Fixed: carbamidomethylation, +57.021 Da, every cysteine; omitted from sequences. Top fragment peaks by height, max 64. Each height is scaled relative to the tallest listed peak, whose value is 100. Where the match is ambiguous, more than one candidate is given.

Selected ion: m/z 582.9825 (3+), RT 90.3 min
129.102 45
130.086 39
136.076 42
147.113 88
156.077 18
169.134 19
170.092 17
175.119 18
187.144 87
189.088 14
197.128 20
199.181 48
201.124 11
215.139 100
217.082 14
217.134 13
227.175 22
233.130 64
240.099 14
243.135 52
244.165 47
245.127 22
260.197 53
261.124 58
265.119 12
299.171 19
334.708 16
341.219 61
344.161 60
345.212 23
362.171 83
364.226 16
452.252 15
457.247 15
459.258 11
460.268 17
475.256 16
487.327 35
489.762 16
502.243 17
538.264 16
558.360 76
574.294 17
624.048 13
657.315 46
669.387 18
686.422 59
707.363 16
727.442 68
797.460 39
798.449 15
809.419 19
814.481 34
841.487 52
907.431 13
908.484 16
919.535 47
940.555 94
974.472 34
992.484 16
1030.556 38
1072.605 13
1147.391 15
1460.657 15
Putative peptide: LEPYTLSEQQANLIK
Probability: 0.99
Not ruled out: none
Mods: none | Error: +3.3 ppm | Matched intensity: 51% | Bonds covered: 9 of 14 | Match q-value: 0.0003 | Neutral mass: 1745.926 Da | Residues whose order the peaks leave open: L1-E2, P3-L6, S7-E8
Peak identities:
129.102 45 y1-18
130.086 39 y1-17
136.076 42 imm(Y)
147.113 88 y1
156.077 18 n/a
169.134 19 n/a
170.092 17 n/a
175.119 18 n/a
187.144 87 y3^2+
189.088 14 n/a
197.128 20 n/a
199.181 48 n/a
201.124 11 n/a
215.139 100 a2
217.082 14 n/a
217.134 13 n/a
227.175 22 n/a
233.130 64 n/a
240.099 14 n/a
243.135 52 b2
244.165 47 y4^2+
245.127 22 n/a
260.197 53 y2
261.124 58 n/a
265.119 12 n/a
299.171 19 internal-ANL
334.708 16 n/a
341.219 61 internal-NLI
344.161 60 internal-PYT-18
345.212 23 n/a
362.171 83 internal-PYT
364.226 16 n/a
452.252 15 n/a
457.247 15 n/a
459.258 11 n/a
460.268 17 n/a
475.256 16 internal-PYTL
487.327 35 y4
489.762 16 n/a
502.243 17 n/a
538.264 16 n/a
558.360 76 y5
574.294 17 n/a
624.048 13 n/a
657.315 46 n/a
669.387 18 y6-17
686.422 59 y6
707.363 16 n/a
727.442 68 n/a
797.460 39 y7-17
798.449 15 n/a
809.419 19 n/a
814.481 34 y7
841.487 52 n/a
907.431 13 n/a
908.484 16 n/a
919.535 47 n/a
940.555 94 n/a
974.472 34 n/a
992.484 16 n/a
1030.556 38 y9
1072.605 13 n/a
1147.391 15 n/a
1460.657 15 n/a

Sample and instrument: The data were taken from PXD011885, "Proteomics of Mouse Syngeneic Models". organism=Mus musculus. Recorded for this sample: strain: LLCsr; tumor type: lung cancer; extract: membrane-enriched fraction. Proteins were cut into peptides with trypsin. MS/MS on Q Exactive, fragmentation by HCD.